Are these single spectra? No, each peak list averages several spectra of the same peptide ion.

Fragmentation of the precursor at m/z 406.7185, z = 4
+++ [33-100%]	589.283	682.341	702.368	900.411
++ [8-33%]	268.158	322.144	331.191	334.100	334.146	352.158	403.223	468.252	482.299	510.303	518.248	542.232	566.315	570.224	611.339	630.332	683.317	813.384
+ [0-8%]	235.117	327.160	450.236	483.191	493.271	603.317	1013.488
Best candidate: TNKPGILSMDVHPSK [99%]
Modifications: none
Chemical formula: C70H118N20O22S
Intensity explained: 40%
Bonds covered: 6 of 14
Peak identities: y6 = 682.34, y8 = 900.41, y3 = 331.19, y4 = 468.25, y7 = 813.38, internal DVH = 352.16, internal PGI = 268.16, internal HPS = 322.14, internal SMD = 334.10, b6 = 611.34, b3-NH3 = 327.16, y4-H2O = 450.24, internal MDVH = 483.19, y9 = 1013.49

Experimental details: Organism(s): Zea mays. For these spectra the fragmentation method was CID.